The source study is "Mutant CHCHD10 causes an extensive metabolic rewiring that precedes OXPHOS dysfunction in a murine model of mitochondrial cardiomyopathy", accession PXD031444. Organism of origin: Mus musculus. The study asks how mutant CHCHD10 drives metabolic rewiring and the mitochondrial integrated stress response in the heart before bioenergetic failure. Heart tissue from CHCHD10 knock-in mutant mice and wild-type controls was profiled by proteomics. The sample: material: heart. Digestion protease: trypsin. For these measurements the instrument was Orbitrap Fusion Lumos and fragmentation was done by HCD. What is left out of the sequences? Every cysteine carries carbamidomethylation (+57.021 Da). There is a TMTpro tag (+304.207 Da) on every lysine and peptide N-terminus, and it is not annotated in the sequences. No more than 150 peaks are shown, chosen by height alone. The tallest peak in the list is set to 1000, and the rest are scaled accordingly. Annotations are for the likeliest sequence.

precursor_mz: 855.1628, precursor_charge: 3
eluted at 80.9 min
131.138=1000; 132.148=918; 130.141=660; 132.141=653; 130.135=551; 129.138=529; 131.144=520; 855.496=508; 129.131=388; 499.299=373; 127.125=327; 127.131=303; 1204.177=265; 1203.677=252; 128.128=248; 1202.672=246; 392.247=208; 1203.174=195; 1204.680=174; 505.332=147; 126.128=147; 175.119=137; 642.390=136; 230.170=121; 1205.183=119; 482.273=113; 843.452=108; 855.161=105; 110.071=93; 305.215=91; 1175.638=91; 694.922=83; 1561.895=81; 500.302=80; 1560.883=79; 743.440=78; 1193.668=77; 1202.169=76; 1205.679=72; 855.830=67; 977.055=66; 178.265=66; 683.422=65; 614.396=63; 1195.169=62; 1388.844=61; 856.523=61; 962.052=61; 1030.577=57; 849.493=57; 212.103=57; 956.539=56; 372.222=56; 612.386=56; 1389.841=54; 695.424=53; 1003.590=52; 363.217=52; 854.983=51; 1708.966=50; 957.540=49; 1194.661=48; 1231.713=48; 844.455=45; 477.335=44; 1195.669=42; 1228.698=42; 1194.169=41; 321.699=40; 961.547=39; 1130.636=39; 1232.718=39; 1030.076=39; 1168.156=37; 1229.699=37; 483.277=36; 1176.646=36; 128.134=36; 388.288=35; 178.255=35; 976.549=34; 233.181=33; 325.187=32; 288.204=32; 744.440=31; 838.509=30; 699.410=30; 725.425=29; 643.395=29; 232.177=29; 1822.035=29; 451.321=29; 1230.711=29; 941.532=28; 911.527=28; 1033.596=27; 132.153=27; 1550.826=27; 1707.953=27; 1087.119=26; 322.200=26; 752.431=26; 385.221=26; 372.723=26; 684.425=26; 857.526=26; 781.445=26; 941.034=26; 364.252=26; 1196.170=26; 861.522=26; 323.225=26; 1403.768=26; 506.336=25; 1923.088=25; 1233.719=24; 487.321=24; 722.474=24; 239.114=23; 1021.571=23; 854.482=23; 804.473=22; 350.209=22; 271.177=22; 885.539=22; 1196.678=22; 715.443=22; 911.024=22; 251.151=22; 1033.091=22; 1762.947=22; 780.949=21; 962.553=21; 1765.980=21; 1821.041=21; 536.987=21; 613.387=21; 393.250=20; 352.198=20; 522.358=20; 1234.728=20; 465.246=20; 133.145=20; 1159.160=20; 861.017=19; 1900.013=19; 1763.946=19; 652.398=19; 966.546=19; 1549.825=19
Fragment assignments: tag reporter at 131.138; tag reporter at 132.148; tag reporter at 130.141; tag reporter at 132.141; tag reporter at 130.135; tag reporter at 129.138; tag reporter at 131.144; tag reporter at 129.131; y_4 at 499.299; tag reporter at 127.125; tag reporter at 127.131; tag reporter at 128.128; b_1 at 392.247; b_2 at 505.332; tag reporter at 126.128; y_1 at 175.119; b_3 at 642.390; y_4-NH3 at 482.273; y_7 at 843.452; parent+++ at 855.161; H immonium at 110.071; cleaved tag at 305.215; b_8 at 1175.638; y_9++ at 694.922; y_11 M+1 at 1561.895; y_4 M+1 at 500.302; y_11 at 1560.883; b_4 at 743.440; b_12++ M+1 at 977.055; y_6 at 683.422; a_3 at 614.396; y_9 at 1388.844; y_14++ M+1 at 962.052; y_15++ M+1 at 1030.577; parent-NH3+++ at 849.493; internal PN at 212.103; y_8 at 956.539; b_4++ at 372.222; y_5 at 612.386; y_9 M+1 at 1389.841; y_9++ M+1 at 695.424; b_6 at 1003.590; b_4-H2O++ at 363.217; y_12 M+1 at 1708.966; y_8 M+1 at 957.540; y_7 M+1 at 844.455; a_2 at 477.335; b_3++ at 321.699; y_14++ at 961.547; y_15++ at 1030.076; y_4-NH3 M+1 at 483.277; b_8 M+1 at 1176.646; tag reporter at 128.134; b_12++ at 976.549; internal IPN at 325.187; y_2 at 288.204; b_4 M+1 at 744.440; b_5-H2O at 838.509; b_4-H2O at 725.425; b_3 M+1 at 643.395; y_13 M+1 at 1822.035; b_11++ M+1 at 941.532; y_13++ M+1 at 911.527; b_13++ M+1 at 1033.596; tag reporter at 132.153; y_12 at 1707.953; b_3++ M+1 at 322.200; y_10++ at 752.431; y_3-NH3 at 385.221; b_4++ M+1 at 372.723; y_6 M+1 at 684.425; y_11++ M+1 at 781.445; b_11++ at 941.034; a_1 at 364.252; b_10++ M+1 at 861.522; b_2 M+1 at 506.336; b_2-H2O at 487.321; internal HT at 239.114; y_15-NH3++ at 1021.571; b_9++ at 804.473; y_2-NH3 at 271.177; a_4 at 715.443; y_13++ at 911.024; internal LH at 251.151; b_13++ at 1033.091; y_11++ at 780.949; y_14++ M+2 at 962.553; y_13 at 1821.041; y_5 M+1 at 613.387; b_1 M+1 at 393.250; internal LHT at 352.198; tag reporter at 133.145; b_10++ at 861.017
Putative IDs:
#1 SLHTLFGDKLCAIPNLR	near certain
Mods: only the fixed ones
Formula: C103[13C]14H193N27[15N]4O30S
Calculated mass: 2562.4601 Da
Precursor mass error: +2.5 ppm
Matched intensity: 75%
Backbone bonds with an ion: 15 of 16
Protein: Albumin (Alb, P07724)
Organism: Mus musculus